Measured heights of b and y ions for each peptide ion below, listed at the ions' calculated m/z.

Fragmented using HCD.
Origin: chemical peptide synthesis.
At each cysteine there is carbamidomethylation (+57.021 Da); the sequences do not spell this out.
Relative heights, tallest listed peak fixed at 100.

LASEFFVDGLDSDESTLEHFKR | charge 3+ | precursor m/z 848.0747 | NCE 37
1. '175.119' '46' y1
2. '185.128' '51' b2
3. '272.160' '16' b3
4. '303.214' '17' y2
5. '450.282' '23' y3
6. '587.341' '43' y4
7. '674.828' '11' y11++
8. '716.384' '27' y5
9. '732.342' '9' y12++
10. '817.394' '16' y14++
11. '829.468' '100' y6
12. '874.908' '15' y15++
13. '924.442' '9' y16++
14. '930.516' '16' y7
15. '1017.548' '33' y8
16. '1146.590' '22' y9
17. '1261.617' '15' y10
18. '1348.649' '27' y11
19. '1463.676' '30' y12
20. '1633.782' '8' y14
21. '1748.809' '11' y15

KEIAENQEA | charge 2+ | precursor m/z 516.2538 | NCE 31
1. '258.145' '49' b2
2. '343.179' '41' b6++
3. '371.229' '96' b3
4. '442.266' '60' b4
5. '571.309' '93' b5
6. '813.410' '100' b7

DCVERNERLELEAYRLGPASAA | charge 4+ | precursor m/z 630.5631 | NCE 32
1. '161.092' '21' y2
2. '248.124' '3' y3
3. '276.065' '3' b2
4. '530.235' '3' b8++
5. '586.320' '4' y7
6. '645.311' '6' b15+++
7. '651.299' '11' b10++
8. '674.349' '2' y13++
9. '683.006' '2' b16+++
10. '702.013' '27' b17+++
11. '707.841' '6' b11++
12. '734.364' '6' b18+++
13. '748.729' '27' y20+++
14. '758.043' '48' b19+++
15. '787.053' '100' b20+++
16. '802.073' '41' y21+++
17. '807.881' '4' b13++
18. '810.733' '40' b21+++
19. '873.463' '9' y16++

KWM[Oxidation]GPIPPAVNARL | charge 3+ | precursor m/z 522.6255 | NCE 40
1. '132.102' '52' y1
2. '231.612' '2' b3++
3. '288.203' '3' y2
4. '308.649' '2' b5++
5. '359.240' '4' y3
6. '370.724' '31' y7++
7. '413.718' '2' b7++
8. '419.251' '39' y8++
9. '462.217' '4' b3
10. '473.283' '16' y4
11. '519.238' '34' b4
12. '572.352' '25' y5
13. '616.291' '20' b5
14. '643.389' '32' y6
15. '729.375' '33' b6
16. '740.441' '100' y7
17. '837.494' '20' y8
18. '994.518' '3' b9

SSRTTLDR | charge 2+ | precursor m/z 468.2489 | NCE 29
1. '175.071' '8' b2
2. '175.119' '100' y1
3. '290.146' '5' y2
4. '323.680' '6' b6++
5. '331.172' '8' b3
6. '381.217' '2' y6++
7. '403.230' '6' y3
8. '424.733' '2' y7++
9. '432.220' '4' b4
10. '504.278' '13' y4
11. '533.268' '7' b5
12. '605.325' '38' y5
13. '646.352' '23' b6
14. '761.379' '89' b7

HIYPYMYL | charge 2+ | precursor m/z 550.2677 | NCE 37
1. '132.102' '100' y1
2. '251.150' '95' b2
3. '295.165' '73' y2
4. '414.214' '93' b3
5. '511.266' '22' b4
6. '674.330' '62' b5

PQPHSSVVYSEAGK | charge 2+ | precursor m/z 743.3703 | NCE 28
1. '147.113' '3' y1
2. '204.134' '5' y2
3. '226.119' '45' b2
4. '275.171' '5' y3
5. '460.230' '4' b4
6. '491.246' '3' y5
7. '547.262' '1' b5
8. '582.288' '8' y11++
9. '606.288' '1' b11++
10. '630.815' '100' y12++
11. '654.309' '5' y6
12. '694.844' '3' y13++
13. '753.378' '5' y7
14. '832.431' '1' b8
15. '852.446' '1' y8
16. '939.478' '6' y9
17. '995.495' '1' b9
18. '1026.510' '17' y10
19. '1163.569' '5' y11
20. '1211.569' '1' b11
21. '1260.622' '58' y12
22. '1282.606' '2' b12
23. '1339.628' '1' b13

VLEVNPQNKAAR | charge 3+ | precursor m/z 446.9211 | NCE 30
1. '175.119' '8' y1
2. '213.160' '31' b2
3. '246.156' '5' y2
4. '317.193' '11' y3
5. '342.202' '9' b3
6. '344.198' '2' y6++
7. '392.725' '100' y7++
8. '445.288' '6' y4
9. '449.746' '54' y8++
10. '499.281' '34' y9++
11. '559.331' '18' y5
12. '563.802' '84' y10++
13. '620.344' '50' y11++
14. '687.390' '9' y6
15. '784.442' '95' y7
16. '898.485' '30' y8
17. '997.554' '6' y9

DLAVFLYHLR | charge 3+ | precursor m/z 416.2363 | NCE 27
1. '175.119' '12' y1
2. '213.135' '4' y3++
3. '229.118' '47' b2
4. '288.203' '14' y2
5. '294.666' '12' y4++
6. '300.155' '9' b3
7. '351.208' '21' y5++
8. '399.224' '1' b4
9. '424.742' '94' y6++
10. '474.277' '21' y7++
11. '509.795' '26' y8++
12. '588.325' '100' y4
13. '701.409' '73' y5
14. '848.478' '88' y6
15. '947.546' '2' y7